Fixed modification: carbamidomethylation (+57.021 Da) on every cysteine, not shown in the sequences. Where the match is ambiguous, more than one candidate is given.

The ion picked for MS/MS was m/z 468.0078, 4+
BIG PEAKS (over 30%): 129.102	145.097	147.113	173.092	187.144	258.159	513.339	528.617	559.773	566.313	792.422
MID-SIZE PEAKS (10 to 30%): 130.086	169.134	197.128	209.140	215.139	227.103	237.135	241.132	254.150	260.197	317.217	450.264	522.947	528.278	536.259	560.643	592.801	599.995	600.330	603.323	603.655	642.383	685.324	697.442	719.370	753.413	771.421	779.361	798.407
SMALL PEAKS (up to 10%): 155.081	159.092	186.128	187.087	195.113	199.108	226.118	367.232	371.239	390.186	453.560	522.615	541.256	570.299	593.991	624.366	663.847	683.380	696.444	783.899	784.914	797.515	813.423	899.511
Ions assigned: y_1 (147.11) | y_2 (260.20) | y_3 (317.22) | y_5 (513.34) | y_6 (642.38) | y_7 (771.42) | y_8 (899.51) | y_8 2+ (450.26) | y_12 2+ (663.85) | y_14 2+ (792.42) | y_14 3+ (528.62) | y_15 3+ (566.31) | y_16 3+ (600.00) | b_2 (173.09) | y_1-H2O (129.10) | y_1-NH3 (130.09) | y_6-H2O (624.37) | y_7-H2O (753.41) | b_2-H2O (155.08) | a_2 (145.10) | PV-CO internal (169.13) | TI-CO internal (187.14) | PV internal (197.13) | EP-CO internal (199.11) | TI internal (215.14) | EP internal (227.10) | PVG internal (254.15) | PVGL internal (367.23) | ITR internal (371.24) | y_16 3+ M+1 (600.33)
Top hit: ATITRPNTDKEEPVGLK
Posterior probability: 0.99
Calculated monoisotopic mass: 1868.0003 Da
Error: +0.9 ppm
Matched intensity: 64%
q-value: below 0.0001
Source protein: Calponin-homology (CH) domain-containing protein (NEMVEDRAFT_v1g239614, A7RNL3)
Residues: 2363-2379
Order taken from the database: T4-R5, P6-D9, P13-V14

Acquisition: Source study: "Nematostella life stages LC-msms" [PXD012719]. Biological source: Nematostella vectensis. Protease: trypsin. Fragmentation was carried out by HCD, with Q Exactive as the instrument.